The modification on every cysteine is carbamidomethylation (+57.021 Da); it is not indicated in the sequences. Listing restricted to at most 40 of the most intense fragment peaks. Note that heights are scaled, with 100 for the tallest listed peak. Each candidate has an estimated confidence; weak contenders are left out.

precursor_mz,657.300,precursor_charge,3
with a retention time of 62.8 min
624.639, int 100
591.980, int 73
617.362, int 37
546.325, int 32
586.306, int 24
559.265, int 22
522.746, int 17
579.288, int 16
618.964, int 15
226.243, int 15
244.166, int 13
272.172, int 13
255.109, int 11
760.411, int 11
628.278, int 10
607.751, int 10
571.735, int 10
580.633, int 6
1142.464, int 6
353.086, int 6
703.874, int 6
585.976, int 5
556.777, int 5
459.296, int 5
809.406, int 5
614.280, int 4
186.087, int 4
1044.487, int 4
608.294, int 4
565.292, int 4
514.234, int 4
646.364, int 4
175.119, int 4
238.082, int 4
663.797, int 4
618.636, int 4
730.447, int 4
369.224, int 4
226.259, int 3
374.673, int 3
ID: S[Phospho]GQLDHQLS[Phospho]NLASSKPK (secure)
Chemical formula: C76H130N24O33P2 | Intensity explained: 51% | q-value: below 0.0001 | Neutral mass: 1968.878 Da | Order not fixed by the main ion series: S1-Q3, L4-N10, S14-K15, P16-K17
Fragment annotation: {"internal-GQ": 186.087, "y2": 244.166, "b3-H3PO4": 255.109, "b3": 353.086, "b7-H3PO4++": 374.673, "y4": 459.296, "y5": 546.325, "b10-H3PO4++": 571.735, "y6": 617.362, "precursor-H3PO4+++": 624.639, "b11-H3PO4++": 628.278, "y12-H3PO4++": 646.364, "b12-H3PO4++": 663.797, "y13-H3PO4++": 703.874, "y7": 730.447, "y14-H3PO4++": 760.411, "y14++": 809.406, "b10-H3PO4": 1142.464}

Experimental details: Source species: Arabidopsis thaliana. Experimental condition: strain: Col-0; genotype: wild type; material: root; treatment: abscisic acid (ABA); dose: 50 µM; time: 0 min; extract: phosphopeptide enrichment (HAMMOC). Digestion was done with trypsin. Fragmentation was carried out by HCD, with Q Exactive as the instrument.